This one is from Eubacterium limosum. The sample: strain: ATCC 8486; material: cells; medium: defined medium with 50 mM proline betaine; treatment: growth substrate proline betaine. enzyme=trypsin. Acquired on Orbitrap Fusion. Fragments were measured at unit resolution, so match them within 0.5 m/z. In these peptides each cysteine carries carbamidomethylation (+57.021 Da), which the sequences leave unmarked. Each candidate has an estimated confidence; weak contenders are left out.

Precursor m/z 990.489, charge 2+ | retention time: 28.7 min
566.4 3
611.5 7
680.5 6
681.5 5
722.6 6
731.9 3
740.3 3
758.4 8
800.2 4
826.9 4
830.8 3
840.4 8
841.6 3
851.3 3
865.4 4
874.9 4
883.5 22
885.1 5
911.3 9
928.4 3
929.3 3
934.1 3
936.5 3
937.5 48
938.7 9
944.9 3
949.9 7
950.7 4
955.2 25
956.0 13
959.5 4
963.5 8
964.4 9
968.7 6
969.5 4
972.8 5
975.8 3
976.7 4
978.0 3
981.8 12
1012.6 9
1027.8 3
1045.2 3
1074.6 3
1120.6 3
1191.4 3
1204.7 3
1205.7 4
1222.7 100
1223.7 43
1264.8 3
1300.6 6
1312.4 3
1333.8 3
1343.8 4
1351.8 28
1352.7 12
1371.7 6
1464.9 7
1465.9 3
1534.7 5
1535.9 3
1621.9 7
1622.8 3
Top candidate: VDLSTLEPLTACPHSPDK
How sure: high, 99%
Runners-up: none
Calculated monoisotopic mass: 1978.9670 Da
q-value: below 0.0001
Fragment matches:
566.4 y5-NH3
611.5 b6-H2O
680.5 y6
740.3 b7-H2O
758.4 b7
840.4 y7
841.6 y7 isotope
883.5 y16²⁺
911.3 y8
968.7 b9
969.5 b9 isotope
981.8 parent-H2O²⁺
1012.6 y9
1204.7 y11-H2O
1205.7 y11-NH3
1222.7 y11
1223.7 y11 isotope
1300.6 b12
1333.8 y12-H2O
1351.8 y12
1352.7 y12 isotope
1464.9 y13
1465.9 y13 isotope
1534.7 b14
1535.9 b14 isotope
1621.9 b15
1622.8 b15 isotope